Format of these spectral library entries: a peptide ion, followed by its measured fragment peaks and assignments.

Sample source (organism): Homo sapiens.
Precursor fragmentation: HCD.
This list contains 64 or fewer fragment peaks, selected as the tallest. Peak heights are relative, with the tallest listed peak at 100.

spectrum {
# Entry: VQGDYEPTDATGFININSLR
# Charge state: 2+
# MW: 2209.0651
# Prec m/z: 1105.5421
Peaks
1518.793,100(y14) 136.076,81(immonium Y) 716.407,56(y6) 228.135,55(b2) 293.113,46(int YE) 1033.581,43(y9) 489.281,41(y4) 175.119,40(y1)
1134.629,35(y10) 829.487,32(y7) 419.155,31 400.182,31(b4) 301.114,31(int QGD) 734.364,29 1205.665,29(y11) 1320.681,28(y12)
656.340,28 692.290,26(b6) 759.901,26(y14 2+) 717.398,23 447.151,23 230.077,22 211.108,21(b2-NH3) 981.471,20
117.103,20 602.366,20(y5) 285.157,19(b3) 465.160,19(int GDYE) 299.171,19 336.118,18(int GDY) 576.199,18 593.223,17
535.250,17 1244.698,16 886.458,15 314.134,14(int PTD) 976.552,14(y8) 735.356,14 173.129,14(int SL-CO) 284.087,13
835.402,13 564.231,12 1311.636,12 375.233,12(y3) 110.072,12 129.102,12 1648.799,12 464.177,12(int QGDY)
575.208,12 885.942,11 385.171,11(int PTDA) 518.225,11 120.081,11(immonium F) 1501.764,11(y14-NH3) 1079.531,10 251.102,10
647.270,10 674.281,10(b6-H2O) 1322.672,9 1647.826,9(y15) 101.071,9(immonium Q) 201.123,9(int SL) 169.097,9 1077.510,9
}
Posterior probability: 99%

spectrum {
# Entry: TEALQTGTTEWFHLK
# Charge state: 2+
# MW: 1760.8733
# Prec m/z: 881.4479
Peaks
231.098,100(b2) 302.136,97(b3) 110.072,57(immonium H) 129.103,42(y1-H2O) 203.104,31(a2) 101.072,25(immonium Q) 397.257,25(y3) 251.151,22(int HL)
147.113,20(y1) 157.134,20(int AL-CO) 1070.549,19 120.081,18(immonium F) 260.198,16(y2) 544.327,13(y4) 175.120,13 242.151,12(int LQ)
201.124,12 130.087,11(y1-NH3) 211.145,10 213.088,10(b2-H2O) 136.076,10 730.407,10(y5) 409.247,10 1219.617,9(y10)
185.129,9(int AL) 285.137,9(int FH) 1118.569,9(y9) 229.119,8 308.199,8 140.071,8 212.140,7 268.167,7
183.150,7 522.267,7(y8-H2O 2+) 258.147,7 185.093,7 471.218,7(int WFH) 171.113,7 683.304,6 212.104,6
312.193,6 391.235,6 459.294,6 159.092,6(immonium W) 223.157,6(int HL-CO) 126.056,6 131.119,5 233.165,5
620.297,5 257.162,5 102.055,5(immonium E) 388.258,5 849.486,5 524.320,5 387.226,5 1084.592,5
1012.556,4 1091.545,4 195.114,4 407.266,4 381.252,4 275.172,4 296.161,4 1330.662,4
}
Posterior probability: 99%